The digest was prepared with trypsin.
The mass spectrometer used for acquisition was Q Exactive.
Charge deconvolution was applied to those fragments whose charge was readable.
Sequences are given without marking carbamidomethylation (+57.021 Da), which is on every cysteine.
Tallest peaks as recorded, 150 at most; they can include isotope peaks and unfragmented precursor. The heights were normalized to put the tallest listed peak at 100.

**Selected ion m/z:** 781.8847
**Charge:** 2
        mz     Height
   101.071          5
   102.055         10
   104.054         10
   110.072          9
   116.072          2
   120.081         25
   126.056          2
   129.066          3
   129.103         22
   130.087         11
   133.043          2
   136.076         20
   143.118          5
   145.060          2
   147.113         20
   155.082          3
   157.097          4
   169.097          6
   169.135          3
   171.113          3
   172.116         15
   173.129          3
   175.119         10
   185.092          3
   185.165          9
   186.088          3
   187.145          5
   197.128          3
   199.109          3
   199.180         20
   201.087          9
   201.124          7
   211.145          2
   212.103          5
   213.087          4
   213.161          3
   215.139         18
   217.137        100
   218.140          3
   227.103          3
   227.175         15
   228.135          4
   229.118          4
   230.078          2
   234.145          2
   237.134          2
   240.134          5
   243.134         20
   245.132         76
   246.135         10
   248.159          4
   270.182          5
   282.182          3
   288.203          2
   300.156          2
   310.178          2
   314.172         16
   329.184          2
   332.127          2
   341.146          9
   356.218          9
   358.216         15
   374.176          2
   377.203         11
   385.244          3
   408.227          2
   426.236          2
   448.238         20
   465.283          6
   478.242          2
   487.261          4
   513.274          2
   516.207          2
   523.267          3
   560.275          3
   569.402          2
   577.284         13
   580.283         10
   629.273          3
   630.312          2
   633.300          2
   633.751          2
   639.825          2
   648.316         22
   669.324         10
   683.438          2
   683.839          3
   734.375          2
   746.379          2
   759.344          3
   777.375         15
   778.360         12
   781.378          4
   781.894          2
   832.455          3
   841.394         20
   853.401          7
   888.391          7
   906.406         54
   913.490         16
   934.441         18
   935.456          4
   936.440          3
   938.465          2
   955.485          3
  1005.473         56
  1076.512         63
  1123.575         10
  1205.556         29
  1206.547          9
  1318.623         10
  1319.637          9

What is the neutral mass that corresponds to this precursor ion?
1561.755 Da, found by subtracting 1.00728 from the m/z and multiplying the difference by 2.

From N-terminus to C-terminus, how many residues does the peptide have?
A total of 14 residues.

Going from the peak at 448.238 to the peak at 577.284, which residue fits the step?
With a residue mass of 129.043, glutamate (E) matches the gap of 129.046.

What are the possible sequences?
MLLEAVEEAEATEK (99%)

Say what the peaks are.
[(102.06, "Imm-E"), (104.05, "Imm-M"), (129.10, "y1-H2O"), (130.09, "y1-NH3"), (143.12, "int(AV-CO)"), (147.11, "y1"), (171.11, "int(AV)"), (199.18, "int(LL-CO)"), (201.09, "int(EA)"), (201.12, "int(VE-CO)"), (215.14, "int(LE-CO)"), (217.14, "a2"), (218.14, "a2 iso1"), (227.18, "int(LL)"), (229.12, "int(VE)"), (243.13, "int(LE)"), (245.13, "b2"), (246.14, "b2 iso1"), (300.16, "int(EAV)"), (314.17, "int(LEA)"), (356.22, "int(LLE)"), (358.22, "b3"), (377.20, "y3"), (448.24, "y4"), (487.26, "b4"), (577.28, "y5"), (630.31, "y6-H2O"), (648.32, "y6"), (888.39, "y8-H2O"), (906.41, "y8"), (1005.47, "y9"), (1076.51, "y10"), (1205.56, "y11")]